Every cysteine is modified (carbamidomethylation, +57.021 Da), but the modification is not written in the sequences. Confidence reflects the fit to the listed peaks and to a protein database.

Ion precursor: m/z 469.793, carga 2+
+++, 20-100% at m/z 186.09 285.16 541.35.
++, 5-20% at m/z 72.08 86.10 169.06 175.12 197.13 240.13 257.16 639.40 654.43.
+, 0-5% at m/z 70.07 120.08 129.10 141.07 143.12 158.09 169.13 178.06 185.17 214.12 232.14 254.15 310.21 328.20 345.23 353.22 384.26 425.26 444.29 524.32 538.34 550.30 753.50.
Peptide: ANVIPVIGR (confidence 99%)
Modified residues: none | Theoretical neutral mass: 937.5709 Da | Intensity explained: 89% | Bond coverage: 7 of 8 | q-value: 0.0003 | Precursor neutral mass: 937.571 Da
Ions assigned:
ion	m/z
immonium P	70.07
immonium V	72.08
immonium L/I	86.10
a2	158.09
b2-NH3	169.06
internal PV-CO	169.13
y1	175.12
b2	186.09
internal PV	197.13
internal NV	214.12
y2	232.14
a3	257.16
b3	285.16
internal VIP	310.21
y3-NH3	328.20
y3	345.23
y4	444.29
y5-NH3	524.32
y5	541.35
y6	654.43
y7	753.50

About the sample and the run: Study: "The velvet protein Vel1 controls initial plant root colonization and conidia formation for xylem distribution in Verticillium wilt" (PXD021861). The origin of the sample is Verticillium dahliae JR2. Recorded for this sample: strain: JR2; material: mycelium; medium: potato dextrose medium; time: 72 h growth; extract: GFP-Trap affinity pull-down. enzyme=trypsin. MS instrument: Q Exactive HF. Note that fragments of known charge are reported as if singly charged.